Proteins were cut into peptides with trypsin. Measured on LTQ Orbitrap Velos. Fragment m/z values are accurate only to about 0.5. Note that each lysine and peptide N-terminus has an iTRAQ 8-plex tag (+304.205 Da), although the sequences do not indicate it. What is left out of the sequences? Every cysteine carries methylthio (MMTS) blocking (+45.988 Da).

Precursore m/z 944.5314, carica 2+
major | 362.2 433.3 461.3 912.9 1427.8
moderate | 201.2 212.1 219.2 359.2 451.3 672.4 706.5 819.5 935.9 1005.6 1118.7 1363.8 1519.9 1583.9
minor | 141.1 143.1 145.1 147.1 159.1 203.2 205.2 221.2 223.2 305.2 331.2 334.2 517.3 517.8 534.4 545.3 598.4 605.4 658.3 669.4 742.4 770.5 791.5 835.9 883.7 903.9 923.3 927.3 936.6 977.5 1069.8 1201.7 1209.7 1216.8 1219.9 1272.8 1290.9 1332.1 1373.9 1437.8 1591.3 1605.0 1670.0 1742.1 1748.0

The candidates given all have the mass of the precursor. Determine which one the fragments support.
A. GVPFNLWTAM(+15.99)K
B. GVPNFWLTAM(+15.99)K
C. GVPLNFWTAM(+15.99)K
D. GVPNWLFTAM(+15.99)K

Which one? B, GVPNFWLTAM(+15.99)K.

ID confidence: 0.99
Marked peaks: imm W = 159.1; a1 = 334.2; b1 = 362.2; a2 or y1-18 = 433.3; y1 = 451.3; b2 = 461.3; y2 = 598.4; y3 = 669.4; b4 = 672.4; y4 = 770.5; a5 = 791.5; b5 = 819.5; y5 = 883.7; a6 = 977.5; b6 = 1005.6; b7 = 1118.7; b8-18 = 1201.7; y9 = 1427.8; b10 = 1437.8